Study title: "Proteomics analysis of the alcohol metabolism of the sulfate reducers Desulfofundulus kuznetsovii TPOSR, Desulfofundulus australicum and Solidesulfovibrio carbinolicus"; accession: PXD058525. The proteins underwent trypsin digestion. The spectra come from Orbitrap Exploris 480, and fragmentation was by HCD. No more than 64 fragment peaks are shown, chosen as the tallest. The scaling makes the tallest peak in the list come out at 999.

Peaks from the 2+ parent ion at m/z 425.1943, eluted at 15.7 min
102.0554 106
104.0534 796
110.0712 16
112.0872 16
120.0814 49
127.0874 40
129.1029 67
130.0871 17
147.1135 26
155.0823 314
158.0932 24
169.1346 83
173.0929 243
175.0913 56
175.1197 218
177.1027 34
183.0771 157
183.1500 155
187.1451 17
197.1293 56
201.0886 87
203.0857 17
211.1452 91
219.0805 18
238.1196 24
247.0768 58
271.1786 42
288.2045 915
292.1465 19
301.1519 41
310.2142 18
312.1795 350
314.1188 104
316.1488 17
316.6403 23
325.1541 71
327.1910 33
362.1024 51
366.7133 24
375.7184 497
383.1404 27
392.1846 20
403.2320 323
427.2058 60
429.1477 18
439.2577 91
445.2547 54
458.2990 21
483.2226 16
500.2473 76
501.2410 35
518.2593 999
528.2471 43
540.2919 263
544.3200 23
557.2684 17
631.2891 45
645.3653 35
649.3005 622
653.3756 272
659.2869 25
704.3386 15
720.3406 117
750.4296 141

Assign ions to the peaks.
175.1197 → y_1 +R
288.2045 → y_2 +L
403.2320 → y_3 +D
518.2593 → y_4 +D
649.3005 → y_5 +M
325.1541 → y_5++
720.3406 → y_6 +A
201.0886 → b_2 +EA
158.0932 → y_1-NH3
271.1786 → y_2-NH3
500.2473 → y_4-H2O
631.2891 → y_5-H2O
316.1488 → y_5-H2O++
316.6403 → y_5-NH3++
183.0771 → b_2-H2O
314.1188 → b_3-H2O
429.1477 → b_4-H2O
102.0554 → a_1
173.0929 → a_2
175.0913 → AM-CO internal
203.0857 → AM internal
219.0805 → MD-CO internal
247.0768 → MD internal
362.1024 → MDD internal
104.0534 → Imm-M
112.0872 → Imm-R-NH3

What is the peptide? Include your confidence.
  EAMDDLR 99%
Likely also present: VPLLDHR (2+, m/z 425.25): b_2 197.1293, b_3 310.2142, y_2 312.1795, y_3 427.2058, y_4 540.2919, y_5 653.3756, y_6 750.4296